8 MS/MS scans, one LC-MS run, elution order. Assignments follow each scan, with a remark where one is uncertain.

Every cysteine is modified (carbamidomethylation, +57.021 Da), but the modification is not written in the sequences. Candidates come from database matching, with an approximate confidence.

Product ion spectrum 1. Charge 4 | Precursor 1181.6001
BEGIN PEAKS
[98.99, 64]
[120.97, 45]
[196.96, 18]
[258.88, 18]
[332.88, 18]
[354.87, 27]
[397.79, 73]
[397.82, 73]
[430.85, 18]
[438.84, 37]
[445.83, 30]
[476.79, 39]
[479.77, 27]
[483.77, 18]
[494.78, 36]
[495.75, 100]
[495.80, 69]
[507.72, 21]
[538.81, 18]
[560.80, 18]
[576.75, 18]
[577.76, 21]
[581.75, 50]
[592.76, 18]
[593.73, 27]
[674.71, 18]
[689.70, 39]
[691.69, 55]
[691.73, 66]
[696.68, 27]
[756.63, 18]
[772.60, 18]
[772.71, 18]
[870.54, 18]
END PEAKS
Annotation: no assignments
Ranking: unassigned

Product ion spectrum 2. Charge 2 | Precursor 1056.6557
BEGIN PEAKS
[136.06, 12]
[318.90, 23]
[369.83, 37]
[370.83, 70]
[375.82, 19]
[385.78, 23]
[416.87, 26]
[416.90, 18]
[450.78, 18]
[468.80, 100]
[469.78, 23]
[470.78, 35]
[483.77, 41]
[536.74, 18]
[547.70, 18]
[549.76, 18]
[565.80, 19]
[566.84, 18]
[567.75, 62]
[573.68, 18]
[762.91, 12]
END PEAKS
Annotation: no assignments
Ranking: unknown

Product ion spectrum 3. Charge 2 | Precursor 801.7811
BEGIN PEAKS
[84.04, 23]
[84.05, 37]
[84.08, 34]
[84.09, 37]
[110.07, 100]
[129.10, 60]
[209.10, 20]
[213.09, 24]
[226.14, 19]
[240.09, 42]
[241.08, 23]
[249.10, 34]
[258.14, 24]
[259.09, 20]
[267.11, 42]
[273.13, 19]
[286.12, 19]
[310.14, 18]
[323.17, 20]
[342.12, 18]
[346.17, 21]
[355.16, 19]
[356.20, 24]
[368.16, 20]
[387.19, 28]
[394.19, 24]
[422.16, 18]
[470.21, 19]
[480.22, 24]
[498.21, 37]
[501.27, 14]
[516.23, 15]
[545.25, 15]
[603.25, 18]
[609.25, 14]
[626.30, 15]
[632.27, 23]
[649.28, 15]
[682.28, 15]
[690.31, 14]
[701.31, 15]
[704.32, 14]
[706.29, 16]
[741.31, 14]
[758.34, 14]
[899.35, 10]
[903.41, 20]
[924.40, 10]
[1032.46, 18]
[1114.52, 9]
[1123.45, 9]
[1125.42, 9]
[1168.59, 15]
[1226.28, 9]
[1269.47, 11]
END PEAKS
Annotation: no assignments
Ranking: not identified

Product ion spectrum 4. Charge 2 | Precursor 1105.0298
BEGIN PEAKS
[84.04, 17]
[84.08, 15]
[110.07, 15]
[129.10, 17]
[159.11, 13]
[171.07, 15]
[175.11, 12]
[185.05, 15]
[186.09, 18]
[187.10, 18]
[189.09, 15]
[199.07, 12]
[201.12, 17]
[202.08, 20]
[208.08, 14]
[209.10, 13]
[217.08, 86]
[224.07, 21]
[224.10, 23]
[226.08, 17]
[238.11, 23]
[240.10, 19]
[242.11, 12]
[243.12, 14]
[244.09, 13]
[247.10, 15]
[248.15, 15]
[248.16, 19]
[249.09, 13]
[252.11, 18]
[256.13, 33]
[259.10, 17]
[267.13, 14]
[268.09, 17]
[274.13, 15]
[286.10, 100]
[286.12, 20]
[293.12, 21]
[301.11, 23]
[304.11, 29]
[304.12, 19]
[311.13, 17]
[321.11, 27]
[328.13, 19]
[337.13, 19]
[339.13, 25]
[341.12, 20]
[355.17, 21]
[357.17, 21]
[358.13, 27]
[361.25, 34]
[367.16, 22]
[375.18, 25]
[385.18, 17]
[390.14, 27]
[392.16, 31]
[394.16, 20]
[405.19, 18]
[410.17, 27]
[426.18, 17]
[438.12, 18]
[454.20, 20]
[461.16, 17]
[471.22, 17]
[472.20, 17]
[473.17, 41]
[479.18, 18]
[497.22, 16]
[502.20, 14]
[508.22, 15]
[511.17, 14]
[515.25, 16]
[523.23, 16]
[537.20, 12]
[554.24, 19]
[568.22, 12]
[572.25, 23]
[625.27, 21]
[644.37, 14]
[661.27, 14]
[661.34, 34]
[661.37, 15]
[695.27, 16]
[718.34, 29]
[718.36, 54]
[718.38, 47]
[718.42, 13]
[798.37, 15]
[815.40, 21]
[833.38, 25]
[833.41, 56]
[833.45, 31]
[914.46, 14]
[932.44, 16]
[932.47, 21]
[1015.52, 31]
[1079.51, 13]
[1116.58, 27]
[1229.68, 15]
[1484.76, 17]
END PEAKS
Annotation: 248.16: y2 +TK | 361.25: y3 +L | 661.37: y6 +GQD | 718.38: y7 +G | 217.08: b2 +TD | 304.11: b3 +S | 129.10: y1-H2O | 815.40: y8-NH3 | 914.46: y9-NH3 | 199.07: b2-H2O | 286.10: b3-H2O | 385.18: b4-H2O | 472.20: b5-H2O | 84.08: imm. K-NH3
Ranking:
* TDSVSDGPSALTM[+15.9949]VNGGQDLTK (prob. 0.60)

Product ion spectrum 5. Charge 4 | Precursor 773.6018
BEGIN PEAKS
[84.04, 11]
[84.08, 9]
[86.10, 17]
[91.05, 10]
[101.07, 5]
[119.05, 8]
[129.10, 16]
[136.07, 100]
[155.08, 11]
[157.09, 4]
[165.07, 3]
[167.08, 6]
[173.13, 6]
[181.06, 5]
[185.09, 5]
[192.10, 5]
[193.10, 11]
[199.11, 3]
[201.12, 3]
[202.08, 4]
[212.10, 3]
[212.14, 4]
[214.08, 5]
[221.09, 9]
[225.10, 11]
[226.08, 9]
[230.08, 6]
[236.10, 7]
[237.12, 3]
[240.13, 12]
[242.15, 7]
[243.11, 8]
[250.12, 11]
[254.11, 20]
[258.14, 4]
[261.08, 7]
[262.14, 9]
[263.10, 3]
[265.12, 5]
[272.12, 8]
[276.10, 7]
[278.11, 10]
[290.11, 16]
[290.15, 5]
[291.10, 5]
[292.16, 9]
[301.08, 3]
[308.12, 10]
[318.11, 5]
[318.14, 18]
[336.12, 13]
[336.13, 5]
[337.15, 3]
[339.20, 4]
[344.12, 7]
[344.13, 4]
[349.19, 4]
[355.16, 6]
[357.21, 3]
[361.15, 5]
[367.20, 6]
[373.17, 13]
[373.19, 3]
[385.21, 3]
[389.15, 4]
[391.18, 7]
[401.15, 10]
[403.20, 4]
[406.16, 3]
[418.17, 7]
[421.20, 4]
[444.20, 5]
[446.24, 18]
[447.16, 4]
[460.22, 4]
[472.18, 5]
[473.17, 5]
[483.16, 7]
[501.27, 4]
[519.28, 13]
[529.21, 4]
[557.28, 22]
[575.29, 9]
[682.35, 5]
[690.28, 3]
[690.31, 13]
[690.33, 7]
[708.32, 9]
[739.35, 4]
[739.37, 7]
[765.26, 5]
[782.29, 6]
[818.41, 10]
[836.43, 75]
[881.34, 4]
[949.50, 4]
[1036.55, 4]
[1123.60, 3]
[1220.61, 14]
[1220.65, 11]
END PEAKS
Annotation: 262.14: y2 +DK | 391.18: y3 +E | 519.28: y4 +K | 682.35: y5 +Y | 739.35: y6 +G | 836.43: y7 +P | 949.50: y8 +L | 1220.61: y11 +PSS | 336.12: b3 +DGY | 483.16: b4 +M[+15.9949] | 782.29: b7 +QNG | 129.10: y1-H2O | 373.17: y3-H2O | 501.27: y4-H2O | 818.41: y7-H2O | 318.11: b3-H2O | 765.26: b7-NH3 | 881.34: b8-CH4SO | 308.12: a3 | 254.11: PSS-H2O internal | 258.14: GSL internal | 272.12: PSS internal | 318.14: PGY internal | 349.19: GYK internal | 385.21: PSSL internal | 446.24: PGYK internal | 447.16: M[+15.9949]QNG internal | 575.29: PGYKE internal | 690.31: PGYKED internal | 84.04: imm. E-H2O | 84.08: imm. K-NH3 | 86.10: imm. L/I | 101.07: imm. Q | 136.07: imm. Y
Ranking:
* DGYM[+15.9949]QNGYYGSLQNYTPSSLPGYKEDK (prob. 0.90)
Modifications: oxidation on M4 | Formula: C136H195N33O48S

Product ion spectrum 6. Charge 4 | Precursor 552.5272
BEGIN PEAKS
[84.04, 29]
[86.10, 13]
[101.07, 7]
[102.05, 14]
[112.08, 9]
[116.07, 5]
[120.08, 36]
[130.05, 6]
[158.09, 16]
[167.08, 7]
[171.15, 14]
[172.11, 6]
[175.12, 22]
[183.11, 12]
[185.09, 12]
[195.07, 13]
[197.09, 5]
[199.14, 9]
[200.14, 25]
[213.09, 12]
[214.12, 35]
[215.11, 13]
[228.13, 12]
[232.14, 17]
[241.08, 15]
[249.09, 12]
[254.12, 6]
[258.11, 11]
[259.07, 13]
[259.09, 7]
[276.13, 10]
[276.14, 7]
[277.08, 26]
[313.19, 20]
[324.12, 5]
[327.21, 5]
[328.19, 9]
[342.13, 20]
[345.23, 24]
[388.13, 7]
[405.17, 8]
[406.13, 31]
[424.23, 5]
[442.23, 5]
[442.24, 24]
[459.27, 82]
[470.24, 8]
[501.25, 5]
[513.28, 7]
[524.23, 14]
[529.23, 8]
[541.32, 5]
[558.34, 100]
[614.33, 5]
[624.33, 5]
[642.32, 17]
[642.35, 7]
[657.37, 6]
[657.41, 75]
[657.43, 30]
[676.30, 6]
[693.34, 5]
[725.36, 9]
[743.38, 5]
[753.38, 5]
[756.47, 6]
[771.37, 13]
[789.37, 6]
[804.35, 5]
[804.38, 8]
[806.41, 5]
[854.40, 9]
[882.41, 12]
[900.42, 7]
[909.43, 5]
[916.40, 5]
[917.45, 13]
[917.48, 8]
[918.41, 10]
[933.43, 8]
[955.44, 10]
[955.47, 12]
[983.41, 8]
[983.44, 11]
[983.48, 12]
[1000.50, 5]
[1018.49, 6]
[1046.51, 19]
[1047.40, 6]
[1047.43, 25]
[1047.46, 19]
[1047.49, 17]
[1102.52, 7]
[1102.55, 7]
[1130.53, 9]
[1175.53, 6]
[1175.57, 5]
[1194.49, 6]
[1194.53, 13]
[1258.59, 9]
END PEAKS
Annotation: 175.12: y1 +R | 232.14: y2 +G | 345.23: y3 +I | 459.27: y4 +N | 558.34: y5 +V | 657.41: y6 +V | 756.47: y7 +V | 277.08: b2 +M[+15.9949]E | 406.13: b3 +E | 789.37: b6 +INR | 918.41: b7 +E | 1047.43: b8 +E | 524.23: b8++ | 1194.53: b9 +F | 158.09: y1-NH3 | 328.19: y3-NH3 | 442.24: y4-NH3 | 213.09: b2-CH4SO | 259.07: b2-H2O | 342.13: b3-CH4SO | 725.36: b6-CH4SO | 854.40: b7-CH4SO | 983.44: b8-CH4SO | 249.09: a2 | 214.12: VN internal | 313.19: VVN internal | 327.21: VNI internal | 513.28: EINR internal | 84.04: imm. E-H2O | 86.10: imm. L/I | 120.08: imm. F
Ranking:
* M[+15.9949]EEINREEFQEVVVNIGR (prob. 0.99)
Modifications: oxidation on M1 | Formula: C93H151N27O33S

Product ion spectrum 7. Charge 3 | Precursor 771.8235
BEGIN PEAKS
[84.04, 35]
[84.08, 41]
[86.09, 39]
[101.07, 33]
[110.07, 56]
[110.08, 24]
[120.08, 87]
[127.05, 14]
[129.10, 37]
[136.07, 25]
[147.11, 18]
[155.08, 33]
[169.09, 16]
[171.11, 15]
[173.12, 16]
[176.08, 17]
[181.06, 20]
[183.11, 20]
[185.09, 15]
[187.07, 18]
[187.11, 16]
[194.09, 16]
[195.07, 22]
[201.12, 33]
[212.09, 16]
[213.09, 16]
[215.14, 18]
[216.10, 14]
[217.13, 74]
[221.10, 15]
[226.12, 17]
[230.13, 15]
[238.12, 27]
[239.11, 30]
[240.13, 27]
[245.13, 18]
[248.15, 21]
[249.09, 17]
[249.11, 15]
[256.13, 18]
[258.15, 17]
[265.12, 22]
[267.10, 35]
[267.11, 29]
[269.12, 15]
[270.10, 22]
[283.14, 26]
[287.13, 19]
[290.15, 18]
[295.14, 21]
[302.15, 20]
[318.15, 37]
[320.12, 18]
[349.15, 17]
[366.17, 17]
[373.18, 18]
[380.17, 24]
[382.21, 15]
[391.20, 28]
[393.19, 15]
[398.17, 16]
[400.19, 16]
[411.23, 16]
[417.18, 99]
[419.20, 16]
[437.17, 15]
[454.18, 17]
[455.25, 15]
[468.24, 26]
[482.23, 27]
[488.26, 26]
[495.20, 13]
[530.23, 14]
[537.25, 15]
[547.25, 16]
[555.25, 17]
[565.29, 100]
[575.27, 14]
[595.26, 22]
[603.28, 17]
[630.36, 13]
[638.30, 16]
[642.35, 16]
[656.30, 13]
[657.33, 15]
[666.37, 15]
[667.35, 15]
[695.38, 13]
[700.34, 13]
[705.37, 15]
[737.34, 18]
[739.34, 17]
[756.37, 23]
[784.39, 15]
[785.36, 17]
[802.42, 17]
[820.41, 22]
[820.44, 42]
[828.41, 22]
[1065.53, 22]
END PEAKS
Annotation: no assignments
Ranking: no confident match

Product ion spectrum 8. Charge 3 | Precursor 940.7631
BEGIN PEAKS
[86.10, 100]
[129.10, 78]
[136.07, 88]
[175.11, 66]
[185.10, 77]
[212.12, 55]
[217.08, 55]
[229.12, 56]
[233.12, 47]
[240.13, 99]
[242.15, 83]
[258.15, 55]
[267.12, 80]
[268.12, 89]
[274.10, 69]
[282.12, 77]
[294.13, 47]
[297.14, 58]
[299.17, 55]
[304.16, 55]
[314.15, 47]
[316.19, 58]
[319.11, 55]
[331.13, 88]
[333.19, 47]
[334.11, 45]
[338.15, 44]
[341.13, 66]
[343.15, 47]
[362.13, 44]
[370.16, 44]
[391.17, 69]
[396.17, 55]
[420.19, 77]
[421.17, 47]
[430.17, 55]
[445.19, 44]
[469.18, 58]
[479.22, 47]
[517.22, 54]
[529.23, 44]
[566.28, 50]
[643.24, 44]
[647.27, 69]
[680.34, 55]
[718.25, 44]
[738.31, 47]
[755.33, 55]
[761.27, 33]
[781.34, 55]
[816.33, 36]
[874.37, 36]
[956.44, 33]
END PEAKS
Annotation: no assignments
Ranking: no confident match

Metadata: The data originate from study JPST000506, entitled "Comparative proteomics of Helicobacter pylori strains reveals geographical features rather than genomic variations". The sample: organism: Helicobacter pylori. Peptides were generated by digestion with trypsin.